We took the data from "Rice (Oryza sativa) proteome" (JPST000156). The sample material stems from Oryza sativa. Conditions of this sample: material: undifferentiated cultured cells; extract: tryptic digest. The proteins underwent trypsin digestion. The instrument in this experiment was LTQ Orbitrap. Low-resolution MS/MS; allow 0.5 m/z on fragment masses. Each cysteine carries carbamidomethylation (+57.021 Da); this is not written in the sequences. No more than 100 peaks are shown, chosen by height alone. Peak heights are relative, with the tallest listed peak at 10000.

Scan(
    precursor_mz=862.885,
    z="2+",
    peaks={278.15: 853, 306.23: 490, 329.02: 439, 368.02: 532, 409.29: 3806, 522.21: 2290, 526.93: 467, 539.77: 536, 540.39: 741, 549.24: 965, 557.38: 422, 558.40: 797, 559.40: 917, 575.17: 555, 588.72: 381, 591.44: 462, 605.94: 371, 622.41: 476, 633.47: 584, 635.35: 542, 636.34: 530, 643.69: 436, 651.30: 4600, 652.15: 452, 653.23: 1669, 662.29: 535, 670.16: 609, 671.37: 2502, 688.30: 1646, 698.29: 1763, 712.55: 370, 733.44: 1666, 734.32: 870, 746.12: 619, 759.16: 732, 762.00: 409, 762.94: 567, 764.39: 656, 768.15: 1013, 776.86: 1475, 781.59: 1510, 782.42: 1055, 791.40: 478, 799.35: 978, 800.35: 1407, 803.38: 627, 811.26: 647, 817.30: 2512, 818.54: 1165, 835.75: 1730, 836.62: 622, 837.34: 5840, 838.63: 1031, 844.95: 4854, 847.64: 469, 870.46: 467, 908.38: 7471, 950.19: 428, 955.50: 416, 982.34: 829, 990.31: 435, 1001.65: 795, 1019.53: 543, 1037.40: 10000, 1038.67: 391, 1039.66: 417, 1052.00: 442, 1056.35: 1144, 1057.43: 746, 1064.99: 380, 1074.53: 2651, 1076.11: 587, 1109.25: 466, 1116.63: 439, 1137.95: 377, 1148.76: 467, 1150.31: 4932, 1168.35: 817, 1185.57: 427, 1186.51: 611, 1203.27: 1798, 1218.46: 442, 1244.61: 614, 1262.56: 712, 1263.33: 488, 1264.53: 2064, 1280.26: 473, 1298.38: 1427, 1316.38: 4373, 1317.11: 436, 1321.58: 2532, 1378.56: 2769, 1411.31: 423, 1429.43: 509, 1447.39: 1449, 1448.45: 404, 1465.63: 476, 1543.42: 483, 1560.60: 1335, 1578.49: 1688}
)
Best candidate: DGSSGGNLEAWEIMMK
Posterior probability: 99%
Other candidates: none found
Molecular formula: C72H113N19O26S2
Monoisotopic mass: 1723.7546 Da
Intensity explained: 55%
Order taken from the database: D1-G2
Assignments:
ion	m/z
y8	1037.40
y7	908.38
y6	837.34
y9	1150.31
y5	651.30
b13	1316.38
y3	409.29
y12	1378.56
b11	1074.53
y11	1321.58
b9	817.30
y4	522.21
y10	1264.53
b15	1578.49
y13^2	733.44
b8	688.30
y14^2	776.86
b15-H2O	1560.60
b11-H2O	1056.35
b9-H2O	799.35
y2	278.15
b8-H2O	670.16
b7	575.17
y13	1465.63
y5 isotope	652.15
b4-H2O	329.02